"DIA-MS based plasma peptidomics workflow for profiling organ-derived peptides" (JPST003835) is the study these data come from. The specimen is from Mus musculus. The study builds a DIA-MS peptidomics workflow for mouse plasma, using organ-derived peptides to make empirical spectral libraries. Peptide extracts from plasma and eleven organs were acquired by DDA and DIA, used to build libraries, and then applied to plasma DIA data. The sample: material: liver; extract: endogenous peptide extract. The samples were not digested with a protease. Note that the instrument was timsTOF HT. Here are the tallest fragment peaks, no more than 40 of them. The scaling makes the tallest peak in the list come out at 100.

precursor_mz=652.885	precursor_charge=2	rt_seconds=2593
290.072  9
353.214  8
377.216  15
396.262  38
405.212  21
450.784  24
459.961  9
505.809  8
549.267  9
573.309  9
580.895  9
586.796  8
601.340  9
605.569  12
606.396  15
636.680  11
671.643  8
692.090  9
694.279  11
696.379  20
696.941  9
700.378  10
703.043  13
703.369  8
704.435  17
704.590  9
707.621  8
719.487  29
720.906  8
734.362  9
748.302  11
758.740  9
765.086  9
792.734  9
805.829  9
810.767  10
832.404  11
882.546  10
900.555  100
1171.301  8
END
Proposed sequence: SIGFPVAKPLLY
Confidence in the match: 0.90
Other possibilities: -
Mods: none
Share of listed intensity explained: 41%
Backbone bonds with an ion: 3 of 11
Protein match: Acyl-CoA dehydrogenase family member 11 (Acad11, Q80XL6)
Measured neutral mass: 1303.755 Da
Order taken from the database: S1-F4, P5-V6, A7-L10, L11-Y12
Ions assigned: 704.435 [y(6)], 900.555 [y(8)], 450.784 [y(8)^2], 405.212 [b(4)], 601.340 [b(6)], 505.809 [b(10)^2], 396.262 [PVAK internal], 606.396 [PVAKPL internal]